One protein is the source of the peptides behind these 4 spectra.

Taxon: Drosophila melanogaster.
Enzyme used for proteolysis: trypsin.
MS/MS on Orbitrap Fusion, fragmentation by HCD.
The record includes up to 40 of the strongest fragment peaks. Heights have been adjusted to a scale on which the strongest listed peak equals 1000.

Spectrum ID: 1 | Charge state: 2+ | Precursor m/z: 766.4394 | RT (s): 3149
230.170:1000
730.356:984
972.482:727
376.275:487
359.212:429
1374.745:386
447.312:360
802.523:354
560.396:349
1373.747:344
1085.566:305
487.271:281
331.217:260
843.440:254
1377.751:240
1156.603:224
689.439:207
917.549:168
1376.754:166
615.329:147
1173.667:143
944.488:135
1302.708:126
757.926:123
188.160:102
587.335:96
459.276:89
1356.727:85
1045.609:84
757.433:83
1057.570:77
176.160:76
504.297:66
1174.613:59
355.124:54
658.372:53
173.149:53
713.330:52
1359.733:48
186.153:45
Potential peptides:
#1 [TMT6plex]-EQQDLELAK[TMT6plex] (0.99)
Fragment annotation: tag ion 230.170; b4 730.356; b6 972.482; y1 376.275; b1 359.212; y2 447.312; y5 802.523; y3 560.396; b7 1085.566; b2 487.271; a1 331.217; b5 843.440; b8 1156.603; y4 689.439; y6 917.549; b3 615.329; y8 1173.667; a6 944.488; precursor-NH3²⁺ 757.926; y8²⁺ 587.335; y6²⁺ 459.276; y7 1045.609; precursor-H2O²⁺ 757.433; a7 1057.570; b4-NH3 713.330

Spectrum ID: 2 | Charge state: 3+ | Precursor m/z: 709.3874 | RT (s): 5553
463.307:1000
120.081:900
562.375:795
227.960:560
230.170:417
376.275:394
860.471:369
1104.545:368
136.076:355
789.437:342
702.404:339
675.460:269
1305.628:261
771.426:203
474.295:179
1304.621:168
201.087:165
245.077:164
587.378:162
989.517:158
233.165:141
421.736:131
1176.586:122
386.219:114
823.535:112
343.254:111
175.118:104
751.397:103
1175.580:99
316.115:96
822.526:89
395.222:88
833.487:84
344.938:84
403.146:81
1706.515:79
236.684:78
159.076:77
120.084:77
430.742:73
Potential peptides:
#1 [TMT6plex]-LMLDSAEDAEFIVSK[TMT6plex] (0.99)
Fragment annotation: y2 463.307; imm F 120.081; y3 562.375; tag ion 230.170; y1 376.275; b6 860.471; b8 1104.545; b5 789.437; b4 702.404; y4 675.460; b10 iso1 1305.628; b5-H2O 771.426; b2 474.295; b10 1304.621; internal-AE 201.087; internal-ED 245.077; b3 587.378; b7 989.517; b9 iso1 1176.586; b1 343.254; b9 1175.580; internal-AED 316.115; y5 822.526; internal-DSAE 403.146; internal-SA 159.076

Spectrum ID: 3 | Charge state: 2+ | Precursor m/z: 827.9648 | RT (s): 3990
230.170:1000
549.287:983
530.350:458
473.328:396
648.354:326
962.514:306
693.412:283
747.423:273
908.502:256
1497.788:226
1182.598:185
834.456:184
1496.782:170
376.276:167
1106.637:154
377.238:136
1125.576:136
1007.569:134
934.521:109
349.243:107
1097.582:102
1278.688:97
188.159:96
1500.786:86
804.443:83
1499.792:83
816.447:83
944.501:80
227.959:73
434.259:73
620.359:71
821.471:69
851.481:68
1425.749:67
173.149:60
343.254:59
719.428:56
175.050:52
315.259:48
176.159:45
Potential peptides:
#1 [TMT6plex]-FGDVVSQYGPK[TMT6plex] (0.99)
Fragment annotation: tag ion 230.170; b3 549.287; y3 530.350; y2 473.328; b4 648.354; b7 962.514; y4 693.412; b5 747.423; y6 908.502; b9 1182.598; b6 834.456; y1 376.276; y8 1106.637; b1 377.238; b8 1125.576; y7 1007.569; a7 934.521; a1 349.243; a8 1097.582; y10 1278.688; y5-NH3 804.443; b6-H2O 816.447; b7-H2O 944.501; b2 434.259; a4 620.359; y5 821.471; a5 719.428

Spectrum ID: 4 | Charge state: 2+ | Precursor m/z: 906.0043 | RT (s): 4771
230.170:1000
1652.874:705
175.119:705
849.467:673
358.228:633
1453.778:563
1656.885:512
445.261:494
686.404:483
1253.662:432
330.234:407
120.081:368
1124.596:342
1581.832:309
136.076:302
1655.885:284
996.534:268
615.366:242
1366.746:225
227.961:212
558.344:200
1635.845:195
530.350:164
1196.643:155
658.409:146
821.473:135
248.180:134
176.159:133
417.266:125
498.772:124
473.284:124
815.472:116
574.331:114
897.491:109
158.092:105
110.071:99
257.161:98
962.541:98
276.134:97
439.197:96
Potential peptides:
#1 [TMT6plex]-QSLGAYFQLTQAVR (0.99)
Fragment annotation: tag ion 230.170; y1 175.119; b6 849.467; b1 358.228; y13 1453.778; b2 445.261; b5 686.404; y11 1253.662; a1 330.234; imm F 120.081; b8 1124.596; imm Y 136.076; b7 996.534; b4 615.366; y12 1366.746; b3 558.344; a3 530.350; y10 1196.643; a5 658.409; a6 821.473; a2 417.266; y4 473.284; y7 815.472; y5 574.331; precursor-NH3²⁺ 897.491; y1-NH3 158.092; y2-NH3 257.161; y8 962.541; internal-FQ 276.134; internal-YFQ 439.197

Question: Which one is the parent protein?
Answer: Probable 26S proteasome non-ATPase regulatory subunit 3 (Rpn3, P25161).

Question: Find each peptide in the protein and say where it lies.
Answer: QSLGAYFQLTQAVR (316-329), FGDVVSQYGPK (336-346), LMLDSAEDAEFIVSK (387-401), EQQDLELAK (476-484).

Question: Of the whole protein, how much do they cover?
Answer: Coverage by residue: 49 of 494 (10%).